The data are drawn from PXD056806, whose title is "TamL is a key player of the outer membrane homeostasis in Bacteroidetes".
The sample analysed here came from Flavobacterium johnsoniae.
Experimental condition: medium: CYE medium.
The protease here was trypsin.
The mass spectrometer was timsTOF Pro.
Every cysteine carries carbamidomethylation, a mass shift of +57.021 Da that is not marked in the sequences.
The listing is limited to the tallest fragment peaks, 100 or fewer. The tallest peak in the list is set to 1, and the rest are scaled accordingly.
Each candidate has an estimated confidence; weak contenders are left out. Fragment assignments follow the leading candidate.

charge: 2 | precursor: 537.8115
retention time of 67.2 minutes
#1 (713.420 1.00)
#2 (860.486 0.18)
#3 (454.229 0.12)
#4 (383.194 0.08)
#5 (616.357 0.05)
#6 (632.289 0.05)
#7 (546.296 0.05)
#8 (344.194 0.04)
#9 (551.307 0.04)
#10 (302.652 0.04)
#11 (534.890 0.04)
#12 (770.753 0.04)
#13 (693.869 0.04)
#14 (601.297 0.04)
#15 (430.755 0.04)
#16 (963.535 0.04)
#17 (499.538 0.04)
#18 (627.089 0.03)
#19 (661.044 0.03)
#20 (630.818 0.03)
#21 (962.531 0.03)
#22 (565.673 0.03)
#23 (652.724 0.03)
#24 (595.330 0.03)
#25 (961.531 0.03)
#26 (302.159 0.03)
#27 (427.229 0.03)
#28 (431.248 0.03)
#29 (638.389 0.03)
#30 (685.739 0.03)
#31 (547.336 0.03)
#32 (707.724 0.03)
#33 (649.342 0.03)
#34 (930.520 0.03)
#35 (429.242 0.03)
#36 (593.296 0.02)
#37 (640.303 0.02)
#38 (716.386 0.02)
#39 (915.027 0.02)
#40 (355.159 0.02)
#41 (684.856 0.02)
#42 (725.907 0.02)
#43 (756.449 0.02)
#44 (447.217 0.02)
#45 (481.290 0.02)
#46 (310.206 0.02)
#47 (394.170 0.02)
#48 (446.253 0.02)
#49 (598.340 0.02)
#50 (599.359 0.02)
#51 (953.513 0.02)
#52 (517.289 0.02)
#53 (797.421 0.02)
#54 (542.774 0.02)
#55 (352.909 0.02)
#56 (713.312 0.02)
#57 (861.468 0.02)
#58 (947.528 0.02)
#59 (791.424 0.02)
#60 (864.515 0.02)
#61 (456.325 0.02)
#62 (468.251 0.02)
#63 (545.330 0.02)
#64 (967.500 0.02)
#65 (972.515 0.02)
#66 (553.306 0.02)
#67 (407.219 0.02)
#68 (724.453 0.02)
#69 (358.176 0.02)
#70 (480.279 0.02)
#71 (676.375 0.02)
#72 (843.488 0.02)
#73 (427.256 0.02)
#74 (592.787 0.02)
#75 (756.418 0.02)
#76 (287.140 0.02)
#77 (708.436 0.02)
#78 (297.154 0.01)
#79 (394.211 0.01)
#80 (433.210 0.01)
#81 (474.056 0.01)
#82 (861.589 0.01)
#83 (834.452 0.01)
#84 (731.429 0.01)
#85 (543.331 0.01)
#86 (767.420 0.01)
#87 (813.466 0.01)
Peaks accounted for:
344.19 → b(3)-H2O
383.19 → PAVD internal
429.24 → y(4)-NH3
430.76 → y(8)^2+
446.25 → y(4)
454.23 → PAVDA internal
545.33 → y(5)
616.36 → y(6)
713.42 → y(7)
797.42 → b(8)-H2O
860.49 → y(8)
961.53 → y(9)
962.53 → y(9) iso1
963.54 → y(9) iso2
Sequence: ITFPAVDAIK
Probability correct: 99%
Not ruled out: none
Calculated monoisotopic mass: 1073.6121 Da
Error: -3.4 ppm
Intensity explained: 50%
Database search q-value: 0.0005
Protein match: DUF306 domain-containing protein (Fjoh_4623, A5FB06)
Position in protein: 72-81
Taxon: Flavobacterium johnsoniae
Precursor neutral mass: 1073.608 Da